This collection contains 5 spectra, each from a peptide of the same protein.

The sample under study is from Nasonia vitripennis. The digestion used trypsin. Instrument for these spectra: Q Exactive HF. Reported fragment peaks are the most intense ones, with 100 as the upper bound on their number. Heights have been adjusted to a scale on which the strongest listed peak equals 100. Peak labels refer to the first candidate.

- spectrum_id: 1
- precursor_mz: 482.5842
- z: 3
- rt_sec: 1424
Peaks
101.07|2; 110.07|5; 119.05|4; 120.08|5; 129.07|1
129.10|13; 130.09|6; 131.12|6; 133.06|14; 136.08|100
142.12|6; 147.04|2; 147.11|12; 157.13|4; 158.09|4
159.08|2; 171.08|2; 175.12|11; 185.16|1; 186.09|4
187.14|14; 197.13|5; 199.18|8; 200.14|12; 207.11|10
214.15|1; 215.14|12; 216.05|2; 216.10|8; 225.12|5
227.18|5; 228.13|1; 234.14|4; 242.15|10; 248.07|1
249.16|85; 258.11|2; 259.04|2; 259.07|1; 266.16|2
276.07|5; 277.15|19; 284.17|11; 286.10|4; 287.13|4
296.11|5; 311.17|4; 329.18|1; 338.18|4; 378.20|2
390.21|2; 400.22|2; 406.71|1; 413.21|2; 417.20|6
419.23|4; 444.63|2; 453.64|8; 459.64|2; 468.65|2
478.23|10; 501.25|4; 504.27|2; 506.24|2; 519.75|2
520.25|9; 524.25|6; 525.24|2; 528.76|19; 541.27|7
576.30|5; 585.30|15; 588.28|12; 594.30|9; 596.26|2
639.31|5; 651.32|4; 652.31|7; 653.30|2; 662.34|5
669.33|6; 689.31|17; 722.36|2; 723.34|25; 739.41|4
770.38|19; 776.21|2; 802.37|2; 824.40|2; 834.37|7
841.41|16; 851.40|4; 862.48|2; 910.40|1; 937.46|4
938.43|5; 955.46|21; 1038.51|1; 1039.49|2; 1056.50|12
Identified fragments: 101.07 -> Q immonium, 110.07 -> H immonium, 129.10 -> y_1-H2O+, 130.09 -> y_1-NH3+, 136.08 -> Y immonium, 147.11 -> y_1+, 158.09 -> NA-CO internal, 186.09 -> NA internal, 187.14 -> IT-CO internal, 197.13 -> IT-H2O internal, 199.18 -> II-CO internal, 207.11 -> y_3++, 215.14 -> IT internal, 216.10 -> TN internal, 227.18 -> II internal, 249.16 -> a_2+, 258.11 -> QE internal, 266.16 -> y_2-H2O+, 277.15 -> b_2+, 284.17 -> y_2+, 287.13 -> TNA internal, 311.17 -> ITN-H2O internal, 329.18 -> ITN internal, 400.22 -> ITNA internal, 413.21 -> y_3+, 478.23 -> y_8++, 519.75 -> y_9-H2O++, 520.25 -> y_9-NH3++, 524.25 -> y_4-NH3+, 528.76 -> y_9++, 541.27 -> y_4+, 576.30 -> y_10-H2O++, 585.30 -> y_10++, 651.32 -> y_5-H2O+, 652.31 -> y_5-NH3+, 669.33 -> y_5+, 770.38 -> y_6+, 824.40 -> y_7-NH3+, 841.41 -> y_7+, 937.46 -> y_8-H2O+, 938.43 -> y_8-NH3+, 955.46 -> y_8+, 1038.51 -> y_9-H2O+, 1039.49 -> y_9-NH3+, 1056.50 -> y_9+
Rank 1: YIITNATQQEHK
Match confidence: confident, 99%
Close rivals: none in contention

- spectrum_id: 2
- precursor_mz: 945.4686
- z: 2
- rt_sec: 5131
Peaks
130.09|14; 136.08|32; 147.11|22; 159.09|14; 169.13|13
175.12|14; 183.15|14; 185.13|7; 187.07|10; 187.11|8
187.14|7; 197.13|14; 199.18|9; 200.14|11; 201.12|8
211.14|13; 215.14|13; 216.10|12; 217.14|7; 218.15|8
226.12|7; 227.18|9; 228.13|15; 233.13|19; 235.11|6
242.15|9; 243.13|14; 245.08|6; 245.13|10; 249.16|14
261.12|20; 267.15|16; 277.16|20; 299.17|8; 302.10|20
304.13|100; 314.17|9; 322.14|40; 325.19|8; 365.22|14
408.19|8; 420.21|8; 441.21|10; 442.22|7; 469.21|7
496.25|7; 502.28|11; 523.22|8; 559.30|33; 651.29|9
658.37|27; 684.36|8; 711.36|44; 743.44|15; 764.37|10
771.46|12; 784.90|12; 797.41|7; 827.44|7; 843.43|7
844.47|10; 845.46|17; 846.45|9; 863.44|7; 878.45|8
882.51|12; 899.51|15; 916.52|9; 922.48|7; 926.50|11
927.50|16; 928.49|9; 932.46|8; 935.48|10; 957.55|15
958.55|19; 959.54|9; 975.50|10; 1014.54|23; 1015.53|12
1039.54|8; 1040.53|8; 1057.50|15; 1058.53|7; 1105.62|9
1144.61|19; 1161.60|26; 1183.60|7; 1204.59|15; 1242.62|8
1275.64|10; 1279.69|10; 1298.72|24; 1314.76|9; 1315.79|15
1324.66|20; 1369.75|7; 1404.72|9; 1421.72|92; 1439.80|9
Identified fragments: 130.09 -> y_1-NH3+, 136.08 -> Y immonium, 147.11 -> y_1+, 200.14 -> y_2-H2O+, 201.12 -> y_2-NH3+, 218.15 -> y_2+, 304.13 -> b_3-H2O+, 322.14 -> b_3+, 365.22 -> y_3+, 408.19 -> FPY internal, 441.21 -> a_4+, 469.21 -> b_4+, 502.28 -> y_4+, 559.30 -> y_5+, 658.37 -> y_6+, 711.36 -> y_12++, 771.46 -> y_7+, 784.90 -> y_13++, 899.51 -> y_8+, 1014.54 -> y_9+, 1161.60 -> y_10+, 1324.66 -> y_11+, 1421.72 -> y_12+
Rank 1: SSFFPYFDQIVGHFAK
Match confidence: confident, 99%
Close rivals: none in contention

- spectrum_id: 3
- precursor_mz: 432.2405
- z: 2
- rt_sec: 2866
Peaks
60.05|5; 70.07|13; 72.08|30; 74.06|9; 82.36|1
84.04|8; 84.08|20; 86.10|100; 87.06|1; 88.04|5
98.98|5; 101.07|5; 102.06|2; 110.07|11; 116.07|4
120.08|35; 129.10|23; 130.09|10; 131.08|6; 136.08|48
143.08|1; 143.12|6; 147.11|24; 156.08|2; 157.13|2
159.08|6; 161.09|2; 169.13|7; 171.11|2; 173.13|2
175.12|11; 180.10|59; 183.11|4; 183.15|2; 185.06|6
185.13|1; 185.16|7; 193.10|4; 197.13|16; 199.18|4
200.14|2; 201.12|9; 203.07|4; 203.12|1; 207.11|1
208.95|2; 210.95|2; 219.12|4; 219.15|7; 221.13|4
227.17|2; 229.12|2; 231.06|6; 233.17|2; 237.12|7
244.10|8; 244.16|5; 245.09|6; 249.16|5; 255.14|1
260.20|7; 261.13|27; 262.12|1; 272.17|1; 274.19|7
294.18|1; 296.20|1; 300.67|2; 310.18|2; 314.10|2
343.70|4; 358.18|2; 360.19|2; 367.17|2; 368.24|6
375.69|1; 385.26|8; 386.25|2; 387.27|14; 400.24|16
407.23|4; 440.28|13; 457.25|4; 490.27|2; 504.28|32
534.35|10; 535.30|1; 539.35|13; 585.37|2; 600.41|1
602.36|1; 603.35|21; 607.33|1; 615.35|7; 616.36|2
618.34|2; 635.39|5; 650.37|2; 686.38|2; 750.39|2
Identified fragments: 70.07 -> P immonium, 72.08 -> V immonium, 84.08 -> K-NH3 immonium, 86.10 -> L/I immonium, 129.10 -> y_1-H2O+, 130.09 -> y_1-NH3+, 147.11 -> y_1+, 197.13 -> b_2-CH4SO+, 260.20 -> y_2+, 261.13 -> b_2+, 296.20 -> b_3-CH4SO+, 343.70 -> y_6-CH4SO++, 358.18 -> PM(ox)L internal, 360.19 -> b_3+, 375.69 -> y_6++, 400.24 -> precursor-CH4SO++, 407.23 -> y_3+, 440.28 -> y_4-CH4SO+, 457.25 -> b_4+, 504.28 -> y_4+, 539.35 -> y_5-CH4SO+, 603.35 -> y_5+, 750.39 -> y_6+
Rank 1: LM(ox)VPM(ox)LK
Match confidence: confident, 99%
Close rivals: none in contention

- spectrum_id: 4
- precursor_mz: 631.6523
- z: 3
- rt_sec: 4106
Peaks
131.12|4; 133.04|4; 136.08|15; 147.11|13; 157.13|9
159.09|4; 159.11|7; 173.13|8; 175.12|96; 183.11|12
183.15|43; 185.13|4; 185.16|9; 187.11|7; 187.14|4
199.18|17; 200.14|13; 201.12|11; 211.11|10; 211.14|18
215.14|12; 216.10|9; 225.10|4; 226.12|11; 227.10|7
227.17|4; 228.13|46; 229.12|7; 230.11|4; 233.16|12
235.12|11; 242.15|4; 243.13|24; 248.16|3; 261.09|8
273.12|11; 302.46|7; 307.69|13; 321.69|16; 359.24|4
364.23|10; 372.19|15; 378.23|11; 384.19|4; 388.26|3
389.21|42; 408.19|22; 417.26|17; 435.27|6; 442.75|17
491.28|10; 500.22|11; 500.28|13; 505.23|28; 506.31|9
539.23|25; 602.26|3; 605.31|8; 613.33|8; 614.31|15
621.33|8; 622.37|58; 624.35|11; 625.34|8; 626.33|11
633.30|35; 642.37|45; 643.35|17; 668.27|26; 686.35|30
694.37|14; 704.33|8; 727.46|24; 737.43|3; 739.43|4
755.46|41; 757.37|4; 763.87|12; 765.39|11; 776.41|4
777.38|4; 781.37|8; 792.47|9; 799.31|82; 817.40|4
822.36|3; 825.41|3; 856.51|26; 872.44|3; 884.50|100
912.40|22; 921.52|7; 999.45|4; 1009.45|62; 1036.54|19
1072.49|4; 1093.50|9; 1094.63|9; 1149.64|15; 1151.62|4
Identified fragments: 133.04 -> C(cam) immonium, 147.11 -> y_1+, 233.16 -> a_2+, 248.16 -> y_2+, 321.69 -> b_5++, 378.23 -> b_6++, 408.19 -> y_3+, 417.26 -> b_3+, 442.75 -> b_7++, 491.28 -> b_8++, 505.23 -> y_8++, 539.23 -> y_4+, 602.26 -> PIMEM internal, 624.35 -> b_5-H2O+, 625.34 -> b_5-NH3+, 642.37 -> b_5+, 668.27 -> y_5+, 727.46 -> a_6+, 755.46 -> b_6+, 799.31 -> y_6+, 856.51 -> a_7+, 884.50 -> b_7+, 912.40 -> y_7+, 1009.45 -> y_8+, 1094.63 -> b_9+
Rank 1: FLRPQLEPIMEMC(cam)TK
Match confidence: confident, 99%
Close rivals: none in contention
Likely co-fragmented peptide: LNISQSVIDEGIPHLQK (3+), giving 228.13 -> b_2+, 388.26 -> y_3+, 622.37 -> y_5+, 792.47 -> y_7+, 921.52 -> y_8+, 1036.54 -> y_9+

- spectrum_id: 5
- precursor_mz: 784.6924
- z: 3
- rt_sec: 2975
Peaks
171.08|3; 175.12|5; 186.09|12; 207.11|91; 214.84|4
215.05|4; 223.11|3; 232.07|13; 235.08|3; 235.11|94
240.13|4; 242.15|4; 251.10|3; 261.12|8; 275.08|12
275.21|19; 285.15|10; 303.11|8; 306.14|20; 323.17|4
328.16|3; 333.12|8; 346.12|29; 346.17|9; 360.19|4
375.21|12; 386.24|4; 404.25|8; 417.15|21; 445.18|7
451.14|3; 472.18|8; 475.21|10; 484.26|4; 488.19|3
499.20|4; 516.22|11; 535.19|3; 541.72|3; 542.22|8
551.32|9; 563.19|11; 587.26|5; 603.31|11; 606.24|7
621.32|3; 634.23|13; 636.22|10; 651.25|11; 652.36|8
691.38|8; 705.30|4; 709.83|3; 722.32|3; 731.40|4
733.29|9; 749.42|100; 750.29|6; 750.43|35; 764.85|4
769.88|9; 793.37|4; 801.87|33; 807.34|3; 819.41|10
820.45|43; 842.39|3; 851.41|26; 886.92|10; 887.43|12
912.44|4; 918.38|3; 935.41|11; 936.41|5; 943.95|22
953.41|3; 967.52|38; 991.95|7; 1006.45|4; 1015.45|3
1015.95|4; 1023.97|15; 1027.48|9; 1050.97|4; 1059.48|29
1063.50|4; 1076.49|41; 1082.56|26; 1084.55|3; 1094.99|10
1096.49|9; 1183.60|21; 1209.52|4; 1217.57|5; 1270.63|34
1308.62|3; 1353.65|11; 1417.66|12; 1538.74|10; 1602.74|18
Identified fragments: 186.09 -> NA internal, 207.11 -> a_2+, 232.07 -> AC(cam) internal, 235.11 -> b_2+, 275.08 -> C(cam)N internal, 275.21 -> y_2+, 285.15 -> NAV internal, 303.11 -> AAC(cam) internal, 306.14 -> b_3+, 328.16 -> PTF-H2O internal, 333.12 -> GQM(ox) internal, 346.12 -> AC(cam)N internal, 346.17 -> PTF internal, 375.21 -> y_6++, 386.24 -> y_3-H2O+, 404.25 -> y_3+, 417.15 -> AAC(cam)N internal, 475.21 -> PTFE internal, 484.26 -> y_8++, 551.32 -> y_4+, 563.19 -> b_5-NH3+, 603.31 -> PTFEK internal, 634.23 -> b_6-NH3+, 651.25 -> b_6+, 652.36 -> y_5+, 731.40 -> y_6-H2O+, 733.29 -> b_7-NH3+, 749.42 -> y_6+, 764.85 -> y_13-NH3++, 769.88 -> y_14-CH4SO++, 801.87 -> y_14++, 807.34 -> b_8+, 819.41 -> y_15-CH4SO++, 820.45 -> y_7+, 851.41 -> y_15++, 886.92 -> y_16++, 887.43 -> y_16++ iso1, 918.38 -> b_9-NH3+, 935.41 -> b_9+, 943.95 -> y_17++, 967.52 -> y_8+, 1015.45 -> y_18-NH3++, 1015.95 -> y_18-NH3++ iso1, 1023.97 -> y_18++, 1027.48 -> y_19-CH4SO++, 1050.97 -> y_19-NH3++, 1059.48 -> y_19++, 1082.56 -> y_9+, 1094.99 -> y_20++, 1183.60 -> y_10+, 1270.63 -> y_11+, 1417.66 -> y_12+, 1538.74 -> y_14-CH4SO+, 1602.74 -> y_14+
Rank 1: YAAC(cam)NAVGQM(ox)STDFAPTFEKK
Match confidence: confident, 99%
Close rivals: none in contention

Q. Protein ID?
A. TOG domain-containing protein (100114314, A0A7M7G908).

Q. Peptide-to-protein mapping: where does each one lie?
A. FLRPQLEPIMEMCTK (248-262), YAACNAVGQMSTDFAPTFEKK (416-436), YIITNATQQEHK (539-550), LMVPMLK (702-708), SSFFPYFDQIVGHFAK (851-866).

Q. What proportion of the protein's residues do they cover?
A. Sequence coverage: 71/1096 residues, 6%.